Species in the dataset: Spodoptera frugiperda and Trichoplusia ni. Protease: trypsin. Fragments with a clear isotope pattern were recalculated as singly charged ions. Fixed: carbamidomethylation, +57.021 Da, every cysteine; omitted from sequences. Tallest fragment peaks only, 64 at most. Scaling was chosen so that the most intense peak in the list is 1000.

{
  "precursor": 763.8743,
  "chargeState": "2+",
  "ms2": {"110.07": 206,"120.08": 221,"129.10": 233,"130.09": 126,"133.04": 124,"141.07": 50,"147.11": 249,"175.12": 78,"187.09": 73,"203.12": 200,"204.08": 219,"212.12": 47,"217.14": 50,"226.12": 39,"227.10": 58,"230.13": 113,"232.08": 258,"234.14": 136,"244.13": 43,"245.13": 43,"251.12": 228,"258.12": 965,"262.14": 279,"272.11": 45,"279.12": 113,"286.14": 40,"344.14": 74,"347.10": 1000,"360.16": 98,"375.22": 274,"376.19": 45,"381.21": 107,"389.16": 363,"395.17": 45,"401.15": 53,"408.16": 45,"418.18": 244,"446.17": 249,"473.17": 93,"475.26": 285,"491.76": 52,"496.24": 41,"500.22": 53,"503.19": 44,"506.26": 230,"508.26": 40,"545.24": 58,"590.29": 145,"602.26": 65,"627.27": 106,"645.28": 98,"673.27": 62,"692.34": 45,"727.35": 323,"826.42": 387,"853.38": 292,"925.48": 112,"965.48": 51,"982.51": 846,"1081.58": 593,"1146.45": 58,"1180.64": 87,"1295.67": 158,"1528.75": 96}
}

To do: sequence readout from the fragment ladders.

The precursor is at m/z 763.8743, its charge is 2+, and its neutral mass is 1525.734 Da.

Series: y; read from: C-terminus; start: water plus a proton (19.018):
y1 175.12: +156.10 = R
y3 376.19: +201.07 = a gap consistent with N + S
y4 475.26: +99.07 = V
y5 590.29: +115.03 = D
y6 727.35: +137.06 = H
y7 826.42: +99.07 = V
y8 925.48: +99.06 = V
y9 982.51: +57.03 = G
y10 1081.58: +99.07 = V
y11 1180.64: +99.06 = V
y12 1295.67: +115.03 = D
Last y ion to MH+: 231.07 = a gap consistent with A + C(+57.02)

Reading from the N-terminal end, the b series starts at a proton (1.007):
b2 232.08: +231.07 = a gap consistent with A + C(+57.02)
b3 347.10: +115.02 = D
b4 446.17: +99.07 = V
b5 545.24: +99.07 = V
b6 602.26: +57.02 = G

That gives [gap 231.07]DVVGVVHDV[gap 201.07]R; these steps do not settle the rest.

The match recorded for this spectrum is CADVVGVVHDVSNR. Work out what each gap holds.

C[Carbamidomethyl]A weighs 231.068, for the gap of 231.07.
SN weighs 201.075, for the gap of 201.07.
The whole peptide comes to 1525.731 Da, against 1525.734 measured.

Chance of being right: 99%
Fragment matches: H immonium 110.07, a1 133.04, y1 175.12, a2 204.08, b2 232.08, internal ADV 286.14, b3 347.10, y3 376.19, a4 418.18, b4 446.17, y4 475.26, y9++ 491.76, b5 545.24, y5 590.29, b6 602.26, y6 727.35, y7 826.42, y8 925.48, y9-NH3 965.48, y9 982.51, y10 1081.58, y11 1180.64, y12 1295.67